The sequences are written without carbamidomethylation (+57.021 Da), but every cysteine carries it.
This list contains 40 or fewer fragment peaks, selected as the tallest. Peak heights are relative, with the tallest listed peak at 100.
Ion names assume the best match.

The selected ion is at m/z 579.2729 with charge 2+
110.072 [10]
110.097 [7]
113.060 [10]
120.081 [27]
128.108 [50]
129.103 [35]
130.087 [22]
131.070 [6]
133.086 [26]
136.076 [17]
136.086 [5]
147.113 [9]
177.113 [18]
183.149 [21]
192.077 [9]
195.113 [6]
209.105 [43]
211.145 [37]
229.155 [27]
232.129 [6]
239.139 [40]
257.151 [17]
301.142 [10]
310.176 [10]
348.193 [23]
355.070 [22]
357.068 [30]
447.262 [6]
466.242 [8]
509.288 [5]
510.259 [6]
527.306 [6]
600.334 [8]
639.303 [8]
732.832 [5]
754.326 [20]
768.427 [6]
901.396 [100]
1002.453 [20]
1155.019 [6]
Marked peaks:
| m/z | ion |
|---|---|
| 147.113 | y1 +K |
| 310.176 | y2 +Y |
| 510.259 | y4 +EA |
| 639.303 | y5 +E |
| 754.326 | y6 +D |
| 901.396 | y7 +F |
| 1002.453 | y8 +T |
| 257.151 | b2 +(ac)-LT |
| 129.103 | y1-H2O |
| 130.087 | y1-NH3 |
| 239.139 | b2-H2O |
| 128.108 | a1 |
| 229.155 | a2 |
| 120.081 | imm(F) |
| 136.076 | imm(Y) |
Potential peptides:
* (ac)-LTFDEEAYK - 0.99
Modified residues: acetylation on the N-terminus; Chemical formula: C53H76N10O19; Theoretical neutral mass: 1156.5288 Da; Explained intensity: 55%; Source protein: Protein HTATIP2 (HTATIP2, Q9BUP3); Stretches of unproven order: E6-A7

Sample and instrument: The sample is from Homo sapiens. Proteolytic enzyme: trypsin. The spectra were recorded with HCD fragmentation.